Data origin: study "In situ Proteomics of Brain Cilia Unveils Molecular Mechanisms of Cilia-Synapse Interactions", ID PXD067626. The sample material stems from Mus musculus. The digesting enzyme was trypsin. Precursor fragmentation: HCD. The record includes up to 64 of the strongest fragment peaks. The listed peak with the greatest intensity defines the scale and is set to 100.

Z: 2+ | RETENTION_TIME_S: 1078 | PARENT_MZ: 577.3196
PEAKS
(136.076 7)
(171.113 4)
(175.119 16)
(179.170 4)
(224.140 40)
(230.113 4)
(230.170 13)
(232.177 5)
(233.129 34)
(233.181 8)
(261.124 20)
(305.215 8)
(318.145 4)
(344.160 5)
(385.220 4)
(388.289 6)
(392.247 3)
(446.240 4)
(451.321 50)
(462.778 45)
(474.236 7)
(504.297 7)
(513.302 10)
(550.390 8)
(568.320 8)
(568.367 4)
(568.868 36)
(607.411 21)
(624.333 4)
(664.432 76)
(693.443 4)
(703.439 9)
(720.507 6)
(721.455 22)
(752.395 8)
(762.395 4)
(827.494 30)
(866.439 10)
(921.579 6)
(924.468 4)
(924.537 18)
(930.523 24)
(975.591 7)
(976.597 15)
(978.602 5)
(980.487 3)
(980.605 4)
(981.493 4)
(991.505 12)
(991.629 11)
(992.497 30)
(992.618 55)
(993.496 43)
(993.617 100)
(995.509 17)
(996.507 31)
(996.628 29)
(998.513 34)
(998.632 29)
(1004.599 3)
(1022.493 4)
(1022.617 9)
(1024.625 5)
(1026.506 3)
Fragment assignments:
y1 +R: 175.12
y6: 762.40
b1 +[+304.2071]-S: 392.25
b3 +MT: 624.33
b4 +Q: 752.40
b5 +N: 866.44
y3-NH3: 385.22
parent-H2O++: 568.32
whole tag: 305.22
Leading candidate: [+304.2071]-SMTQNLR (low)
Observed mass: 1152.625 Da